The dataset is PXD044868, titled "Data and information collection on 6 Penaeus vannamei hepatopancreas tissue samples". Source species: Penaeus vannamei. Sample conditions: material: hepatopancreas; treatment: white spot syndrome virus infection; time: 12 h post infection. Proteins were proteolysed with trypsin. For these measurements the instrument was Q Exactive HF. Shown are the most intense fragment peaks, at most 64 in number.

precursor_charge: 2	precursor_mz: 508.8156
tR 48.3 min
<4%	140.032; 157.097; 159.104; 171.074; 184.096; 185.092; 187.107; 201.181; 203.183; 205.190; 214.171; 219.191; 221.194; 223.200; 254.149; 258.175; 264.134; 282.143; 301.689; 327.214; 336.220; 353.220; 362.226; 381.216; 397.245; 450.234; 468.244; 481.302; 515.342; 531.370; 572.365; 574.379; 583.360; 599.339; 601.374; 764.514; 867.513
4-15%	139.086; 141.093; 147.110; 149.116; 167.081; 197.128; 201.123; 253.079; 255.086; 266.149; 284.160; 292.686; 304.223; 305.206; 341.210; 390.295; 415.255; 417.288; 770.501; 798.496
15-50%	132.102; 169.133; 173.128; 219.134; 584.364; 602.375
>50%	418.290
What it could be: {"[iTRAQ8plex]-LPSPVSL": "probable, 90%"}
Modified residues: an iTRAQ 8-plex tag on the N-terminus
Elemental formula: C40[13C]7H81N10[15N]O13
Calculated monoisotopic mass: 1015.6221 Da
Error: -5.3 ppm
Matched intensity: 70%
Bonds covered: 5 of 6
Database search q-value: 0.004
Observed mass: 1015.617 Da
Peaks accounted for: 132.102 (y1) | 157.097 (internal-PS-CO) | 167.081 (internal-PS-H2O) | 169.133 (internal-PV-CO) | 185.092 (internal-PS) | 187.107 (internal-VS) | 197.128 (internal-PV) | 201.123 (y2-H2O) | 219.134 (y2) | 264.134 (internal-PSP-H2O) | 266.149 (internal-SPV-H2O) | 282.143 (internal-PSP) | 284.160 (internal-SPV) | 390.295 (a1) | 397.245 (y4-H2O) | 415.255 (y4) | 418.290 (b1) | 468.244 (internal-PSPVS) | 515.342 (b2) | 574.379 (a3) | 584.364 (b3-H2O) | 599.339 (y6) | 602.375 (b3) | 770.501 (a5) | 798.496 (b5) | 867.513 (b6-H2O)